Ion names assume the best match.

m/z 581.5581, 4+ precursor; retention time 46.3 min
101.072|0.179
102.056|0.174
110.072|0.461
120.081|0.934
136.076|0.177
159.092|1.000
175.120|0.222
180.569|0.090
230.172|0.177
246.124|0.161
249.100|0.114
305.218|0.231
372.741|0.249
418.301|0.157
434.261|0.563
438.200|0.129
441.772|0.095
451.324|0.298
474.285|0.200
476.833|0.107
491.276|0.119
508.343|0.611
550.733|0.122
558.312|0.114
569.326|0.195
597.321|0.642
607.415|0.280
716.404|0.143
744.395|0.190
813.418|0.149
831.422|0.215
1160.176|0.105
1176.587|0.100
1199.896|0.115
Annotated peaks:
451.32 y1
508.34 y2
607.42 y3
372.74 y4 2+
434.26 b1
597.32 b2
744.40 b3
831.42 b4
813.42 b4-H2O
569.33 a2
716.40 a3
101.07 Imm-Q
102.06 Imm-E
110.07 Imm-H
120.08 Imm-F
136.08 Imm-Y
159.09 Imm-W
305.22 cleaved tag
Leading candidate: [TMTpro]-EYFSWEGTFQHVGK[TMTpro]
Match probability: 99%
Next best: -
Modifications: a TMTpro tag on the N-terminus and a TMTpro tag on K14
Monoisotopic mass: 2322.1930 Da
Precursor error: +4.4 ppm
Matched intensity: 76%
Backbone bonds with an ion: 8 of 13
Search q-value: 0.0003
Protein: Elongation factor 1-gamma (Eef1g, Q9D8N0)
Precursor neutral mass: 2322.203 Da
Residues whose order the peaks leave open: W5-Q10

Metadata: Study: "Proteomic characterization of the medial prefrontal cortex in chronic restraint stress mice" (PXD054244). Organism of origin: Mus musculus. The sample: material: medial prefrontal cortex. Protein cleavage by trypsin. The experiment used Orbitrap Fusion Lumos as its mass spectrometer.